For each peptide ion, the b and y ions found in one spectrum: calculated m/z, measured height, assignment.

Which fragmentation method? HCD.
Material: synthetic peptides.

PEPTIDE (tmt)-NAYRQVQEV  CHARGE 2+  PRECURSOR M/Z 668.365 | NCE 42
(415.250,100)[b(2)] (578.314,84)[b(3)]
(367.711,67)[b(4)++] (344.213,63)[b(1)]
(545.304,47)[b(7)++] (734.415,41)[b(4)]
(431.740,40)[b(5)++] (609.825,32)[b(8)++]
(992.516,27)[y(8)] (118.086,23)[y(1)]
(481.274,23)[b(6)++] (758.416,15)[y(6)]
(921.479,13)[y(7)] (247.129,9)[y(2)]
(961.542,9)[b(6)]

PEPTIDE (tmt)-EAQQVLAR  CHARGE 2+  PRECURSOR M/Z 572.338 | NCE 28
(175.119,100)[y(1)] (785.435,87)[b(5)]
(686.367,54)[b(4)] (359.213,41)[b(1)]
(969.557,37)[b(7)] (558.308,31)[b(3)]
(898.520,31)[b(6)] (430.250,16)[b(2)]
(246.156,13)[y(2)] (714.426,12)[y(6)]
(586.367,9)[y(5)] (458.309,4)[y(4)]

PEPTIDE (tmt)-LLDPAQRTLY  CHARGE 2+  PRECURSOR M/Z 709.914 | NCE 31
(848.462,100)[y(7)] (571.365,90)[b(3)]
(343.254,8)[b(1)] (1076.573,6)[y(9)]
(456.338,5)[b(2)] (619.377,5)[b(9)++]
(739.455,5)[b(5)] (512.311,4)[b(7)++]
(963.489,4)[y(8)] (867.514,3)[b(6)]
(562.835,2)[b(8)++] (295.165,1)[y(2)]
(552.314,1)[y(4)]

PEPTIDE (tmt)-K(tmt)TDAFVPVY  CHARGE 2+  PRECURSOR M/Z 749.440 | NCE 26
(560.842,100)[b(6)++] (1120.677,89)[b(6)]
(658.903,44)[b(8)++] (378.202,42)[y(3)]
(511.308,24)[b(5)++] (1021.608,21)[b(5)]
(609.368,15)[b(7)++] (803.503,5)[b(3)]
(477.271,3)[y(4)] (281.150,2)[y(2)]
(437.774,2)[b(4)++] (874.540,2)[b(4)]

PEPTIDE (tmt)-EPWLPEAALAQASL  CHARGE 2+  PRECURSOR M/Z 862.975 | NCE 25
(755.429,100)[b(4)] (1123.599,50)[b(8)]
(1307.720,39)[b(10)] (1236.683,37)[b(9)]
(418.230,19)[y(4)] (1052.561,17)[b(7)]
(359.213,13)[b(1)] (970.520,13)[y(10)]
(489.267,9)[y(5)] (981.524,9)[b(6)]
(642.345,7)[b(3)] (219.134,6)[y(2)]
(290.171,6)[y(3)] (602.351,6)[y(6)]
(1435.778,6)[b(11)]

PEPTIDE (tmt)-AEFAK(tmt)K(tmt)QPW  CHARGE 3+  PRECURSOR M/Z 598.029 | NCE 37
(302.150,100)[y(2)] (681.919,73)[y(7)++]
(746.440,64)[y(8)++] (430.250,63)[b(2)]
(745.969,47)[b(7)++] (301.207,45)[b(1)]
(648.355,43)[b(4)] (787.466,41)[y(4)]
(577.318,31)[b(3)] (205.097,28)[y(1)]
(503.310,27)[b(5)++] (608.384,19)[y(6)++]
(1005.613,14)[b(5)] (572.866,10)[y(5)++]

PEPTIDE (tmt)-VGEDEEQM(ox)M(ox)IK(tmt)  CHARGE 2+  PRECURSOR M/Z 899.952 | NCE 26
(630.330,100)[b(4)] (376.276,76)[y(1)]
(329.239,51)[b(1)] (1169.574,32)[y(7)]
(888.415,31)[b(6)] (515.303,30)[b(3)]
(759.372,23)[b(5)] (1423.628,18)[b(10)]
(489.360,17)[y(2)] (1016.473,16)[b(7)]
(1470.665,15)[y(10)] (911.489,13)[y(5)]
(636.395,11)[y(3)] (1040.532,9)[y(6)]
(1284.601,9)[y(8)] (386.260,8)[b(2)]
(783.431,8)[y(4)] (1163.509,7)[b(8)]
(735.836,4)[y(10)++] (1413.644,1)[y(9)]

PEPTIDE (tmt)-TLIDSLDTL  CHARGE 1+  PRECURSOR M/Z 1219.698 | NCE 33
(672.413,100)[b(4)] (987.556,63)[b(7)]
(444.302,54)[b(2)] (759.445,41)[b(5)]
(557.386,39)[b(3)] (331.218,29)[b(1)]
(872.529,19)[b(6)] (1088.604,14)[b(8)]

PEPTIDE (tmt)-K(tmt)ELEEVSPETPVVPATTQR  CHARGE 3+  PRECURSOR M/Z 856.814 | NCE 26
(637.374,100)[b(7)++] (800.945,85)[b(10)++]
(968.552,50)[y(9)] (991.507,45)[y(18)++]
(673.363,44)[y(6)] (593.858,41)[b(6)++]
(750.422,25)[b(9)++] (648.351,23)[y(12)++]
(1295.695,20)[y(12)] (948.540,17)[b(13)++]
(1273.740,17)[b(7)] (544.324,14)[b(5)++]
(899.006,12)[b(12)++] (1069.600,12)[y(10)]
(772.431,11)[y(7)] (691.867,9)[y(13)++]
(479.802,8)[b(4)++] (484.780,7)[y(9)++]
(1186.708,7)[b(6)] (535.304,6)[y(10)++]
(685.900,5)[b(8)++] (1198.643,5)[y(11)]
(175.119,4)[y(1)]

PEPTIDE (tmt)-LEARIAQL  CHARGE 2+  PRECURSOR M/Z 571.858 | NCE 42
(350.221,100)[b(4)++] (671.420,62)[y(6)]
(472.297,57)[b(2)] (406.763,53)[b(5)++]
(442.282,52)[b(6)++] (699.435,41)[b(4)]
(343.254,33)[b(1)] (506.311,29)[b(7)++]
(543.334,28)[b(3)] (812.519,26)[b(5)]
(800.462,22)[y(7)] (883.556,22)[b(6)]
(132.102,21)[y(1)] (260.160,10)[y(2)]
(331.198,3)[y(3)] (1011.615,2)[b(7)]

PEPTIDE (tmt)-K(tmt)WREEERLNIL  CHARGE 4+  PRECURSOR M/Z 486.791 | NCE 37
(567.326,100)[b(9)+++] (132.102,75)[y(1)]
(439.584,32)[b(6)+++] (294.218,27)[b(1)++]
(491.617,25)[b(7)+++] (310.541,23)[b(3)+++]
(529.312,23)[b(8)+++] (396.569,20)[b(5)+++]
(658.872,18)[b(6)++] (245.186,14)[y(2)]
(757.457,14)[y(6)] (353.555,11)[b(4)+++]
(586.325,11)[y(9)++] (594.351,11)[b(5)++]
(679.365,9)[y(10)++] (1015.542,9)[y(8)]
(465.308,7)[b(3)++] (529.829,7)[b(4)++]
(605.021,7)[b(10)+++] (628.414,7)[y(5)]
(886.499,7)[y(7)]

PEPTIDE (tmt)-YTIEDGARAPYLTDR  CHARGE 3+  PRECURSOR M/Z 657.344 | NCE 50
(175.119,100)[y(1)] (494.281,45)[b(2)]
(393.234,35)[b(1)] (764.394,19)[y(6)]
(607.365,17)[b(3)] (851.435,17)[b(5)]
(667.341,11)[y(5)] (736.408,10)[b(4)]
(908.456,10)[b(6)] (504.278,9)[y(4)]
(835.431,9)[y(7)] (290.146,7)[y(2)]
(391.194,7)[y(3)] (568.301,7)[b(8)++]
(979.493,4)[b(7)] (560.299,3)[y(10)++]
(1119.591,2)[y(10)] (603.819,1)[b(9)++]

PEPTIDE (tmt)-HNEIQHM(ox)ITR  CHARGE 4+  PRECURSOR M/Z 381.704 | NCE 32
(367.229,100)[b(1)] (389.251,92)[y(3)]
(305.661,90)[b(3)++] (610.315,62)[b(3)]
(184.118,60)[b(1)++] (276.167,60)[y(2)]
(241.140,54)[b(2)++] (175.119,43)[y(1)]
(481.272,40)[b(2)] (723.399,40)[b(4)]
(851.457,31)[b(5)] (362.203,26)[b(4)++]
(426.232,25)[b(5)++] (536.286,25)[y(4)]
(337.176,14)[y(5)++] (673.345,11)[y(5)]
(330.177,10)[b(6)+++] (494.762,10)[b(6)++]
(225.120,7)[y(5)+++] (457.747,6)[y(7)++]
(801.404,4)[y(6)] (401.205,3)[y(6)++]